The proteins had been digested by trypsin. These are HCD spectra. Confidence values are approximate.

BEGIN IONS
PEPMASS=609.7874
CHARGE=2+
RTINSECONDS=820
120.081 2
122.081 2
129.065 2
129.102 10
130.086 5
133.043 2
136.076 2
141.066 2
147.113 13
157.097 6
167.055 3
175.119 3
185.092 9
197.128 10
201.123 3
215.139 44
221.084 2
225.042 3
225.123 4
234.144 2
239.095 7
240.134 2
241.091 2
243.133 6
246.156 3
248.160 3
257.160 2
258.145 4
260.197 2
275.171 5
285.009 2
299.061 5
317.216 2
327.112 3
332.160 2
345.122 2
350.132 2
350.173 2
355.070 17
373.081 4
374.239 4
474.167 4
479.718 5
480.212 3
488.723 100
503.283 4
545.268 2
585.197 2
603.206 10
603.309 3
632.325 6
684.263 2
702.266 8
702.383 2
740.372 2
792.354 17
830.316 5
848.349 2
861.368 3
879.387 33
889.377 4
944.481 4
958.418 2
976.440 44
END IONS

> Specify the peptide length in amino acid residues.
Its length is 10 residues.

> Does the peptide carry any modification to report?
Yes, it bears carbamidomethylation on C5.

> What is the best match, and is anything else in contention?
ELPSC[Carbamidomethyl]EEVQK
Reliability: 0.99

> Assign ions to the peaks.
- y(8)++, 488.723
- y(8), 976.440
- a(2), 215.139
- y(7), 879.387
- y(6), 792.354
- y(1), 147.113
- y(1)-H2O, 129.102
- internal-PSC[Carbamidomethyl]EE, 603.206
- internal-PS, 185.092
- internal-PS-CO, 157.097
- y(5), 632.325
- b(2), 243.133
- y(8)-H2O++, 479.718
- y(2), 275.171
- y(1)-NH3, 130.086
- b(2)-H2O, 225.123
- y(4), 503.283
- y(3), 374.239
- y(2)-NH3, 258.145
- internal-PSC[Carbamidomethyl]E, 474.167
- y(8)-NH3++, 480.212
- internal-PSC[Carbamidomethyl]-H2O, 327.112
- y(9)++, 545.268
- y(2)-H2O, 257.160
- internal-PSC[Carbamidomethyl], 345.122
- imm. C(cam), 133.043

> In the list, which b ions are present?
b2.